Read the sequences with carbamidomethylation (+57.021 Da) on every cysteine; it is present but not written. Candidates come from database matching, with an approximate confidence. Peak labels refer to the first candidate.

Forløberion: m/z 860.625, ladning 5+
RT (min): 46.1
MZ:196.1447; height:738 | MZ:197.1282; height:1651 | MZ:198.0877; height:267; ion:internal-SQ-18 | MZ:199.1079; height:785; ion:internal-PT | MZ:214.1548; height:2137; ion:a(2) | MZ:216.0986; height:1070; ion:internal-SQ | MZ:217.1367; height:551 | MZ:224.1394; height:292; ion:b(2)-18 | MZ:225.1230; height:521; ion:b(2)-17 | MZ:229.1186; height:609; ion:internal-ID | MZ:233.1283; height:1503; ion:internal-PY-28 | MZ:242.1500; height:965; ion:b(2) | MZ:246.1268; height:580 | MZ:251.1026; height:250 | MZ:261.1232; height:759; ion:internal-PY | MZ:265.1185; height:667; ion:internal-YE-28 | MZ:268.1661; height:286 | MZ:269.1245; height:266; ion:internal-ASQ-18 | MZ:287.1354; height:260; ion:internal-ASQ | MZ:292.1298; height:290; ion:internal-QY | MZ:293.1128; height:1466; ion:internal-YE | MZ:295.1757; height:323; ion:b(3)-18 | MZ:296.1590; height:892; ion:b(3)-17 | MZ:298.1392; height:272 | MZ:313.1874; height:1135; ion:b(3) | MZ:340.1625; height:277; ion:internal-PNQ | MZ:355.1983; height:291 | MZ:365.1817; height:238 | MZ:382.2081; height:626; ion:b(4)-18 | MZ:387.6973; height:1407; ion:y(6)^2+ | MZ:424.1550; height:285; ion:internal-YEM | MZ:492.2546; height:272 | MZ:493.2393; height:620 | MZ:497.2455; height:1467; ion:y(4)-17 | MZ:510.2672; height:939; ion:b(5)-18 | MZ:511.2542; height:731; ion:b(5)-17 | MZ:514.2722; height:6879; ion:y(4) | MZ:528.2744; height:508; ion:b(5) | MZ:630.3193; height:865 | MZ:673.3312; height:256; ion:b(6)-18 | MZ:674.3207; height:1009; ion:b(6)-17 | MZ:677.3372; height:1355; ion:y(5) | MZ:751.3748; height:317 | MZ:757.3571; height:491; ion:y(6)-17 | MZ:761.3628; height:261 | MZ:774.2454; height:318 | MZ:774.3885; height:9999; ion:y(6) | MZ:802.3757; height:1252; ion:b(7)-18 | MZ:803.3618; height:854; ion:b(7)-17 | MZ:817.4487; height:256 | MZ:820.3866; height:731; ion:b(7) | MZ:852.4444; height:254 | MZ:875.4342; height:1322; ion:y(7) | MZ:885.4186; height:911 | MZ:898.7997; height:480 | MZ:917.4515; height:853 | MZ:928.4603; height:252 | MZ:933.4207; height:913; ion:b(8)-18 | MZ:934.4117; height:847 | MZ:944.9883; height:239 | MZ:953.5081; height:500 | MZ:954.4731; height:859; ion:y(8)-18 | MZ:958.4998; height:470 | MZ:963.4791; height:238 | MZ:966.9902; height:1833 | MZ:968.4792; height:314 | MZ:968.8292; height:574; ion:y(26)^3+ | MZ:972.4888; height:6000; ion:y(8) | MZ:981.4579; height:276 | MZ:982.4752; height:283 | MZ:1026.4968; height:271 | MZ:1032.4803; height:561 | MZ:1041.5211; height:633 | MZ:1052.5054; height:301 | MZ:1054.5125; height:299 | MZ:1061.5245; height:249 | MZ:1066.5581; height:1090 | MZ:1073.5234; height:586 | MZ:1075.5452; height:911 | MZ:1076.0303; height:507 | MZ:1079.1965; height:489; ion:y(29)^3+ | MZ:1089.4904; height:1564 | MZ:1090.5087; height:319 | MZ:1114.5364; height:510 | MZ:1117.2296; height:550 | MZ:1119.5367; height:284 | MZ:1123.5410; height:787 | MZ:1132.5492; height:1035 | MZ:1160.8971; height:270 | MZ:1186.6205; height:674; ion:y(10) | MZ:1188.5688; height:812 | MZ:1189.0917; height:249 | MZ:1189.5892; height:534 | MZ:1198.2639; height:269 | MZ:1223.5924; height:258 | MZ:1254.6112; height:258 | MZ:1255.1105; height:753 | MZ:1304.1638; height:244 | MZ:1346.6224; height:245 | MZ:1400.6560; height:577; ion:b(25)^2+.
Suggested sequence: QLASQYEMIDSEPDAEGNLNRRPGKPTDTLPTPYPNQR [90%]
Chemical formula: C183H288N54O64S; Share of listed intensity explained: 65%; Protein match: Cytochrome c1, heme protein, mitochondrial (LMXM_07_0060, E9AL16); Position in protein: 68-105

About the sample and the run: The sample under study is from Leishmania mexicana MHOM/GT/2001/U1103. Sample details: strain: MHOM/GT/2001/U1103 Cas9 T7; material: flagellar skeletons (axonemes) of promastigotes; genotype: parental (Cas9 T7); extract: detergent- and salt-insoluble flagellar skeleton fraction. Proteolysis: trypsin. Acquired on Q Exactive with HCD.